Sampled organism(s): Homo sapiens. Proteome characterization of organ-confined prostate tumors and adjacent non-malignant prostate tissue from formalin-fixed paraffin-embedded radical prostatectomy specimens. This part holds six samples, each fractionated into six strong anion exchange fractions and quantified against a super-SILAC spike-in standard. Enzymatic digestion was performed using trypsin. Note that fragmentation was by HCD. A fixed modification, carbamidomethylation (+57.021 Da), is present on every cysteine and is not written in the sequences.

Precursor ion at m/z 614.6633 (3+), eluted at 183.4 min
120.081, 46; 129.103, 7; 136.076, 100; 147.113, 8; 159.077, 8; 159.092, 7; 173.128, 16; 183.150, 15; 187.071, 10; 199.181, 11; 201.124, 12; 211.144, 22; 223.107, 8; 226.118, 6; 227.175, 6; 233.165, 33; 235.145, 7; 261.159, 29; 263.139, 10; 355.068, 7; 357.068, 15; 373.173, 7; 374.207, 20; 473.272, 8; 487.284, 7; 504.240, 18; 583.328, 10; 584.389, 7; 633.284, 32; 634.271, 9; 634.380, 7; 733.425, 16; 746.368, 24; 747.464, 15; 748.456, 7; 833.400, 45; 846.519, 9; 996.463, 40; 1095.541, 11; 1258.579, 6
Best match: LFLPLYVYSLENQDK [confident]
Modified residues: none; Monoisotopic mass: 1840.9611 Da; Share of listed intensity explained: 77%; From protein: Protein CLEC16A (CLEC16A, Q2KHT3); Position in protein: 287-301; Precursor neutral mass: 1840.968 Da
Fragment matches:
120.08 imm(F)
129.10 y1-H2O
136.08 imm(Y)
147.11 y1
173.13 internal SL-CO
183.15 internal LP-CO
201.12 internal SL
211.14 internal LP
233.17 a2
235.15 internal YV-CO
261.16 b2
263.14 internal YV
373.17 y3-NH3
374.21 internal PLY
504.24 y4
584.39 b5
633.28 y5
746.37 y6
833.40 y7
846.52 b7
996.46 y8
1095.54 y9
1258.58 y10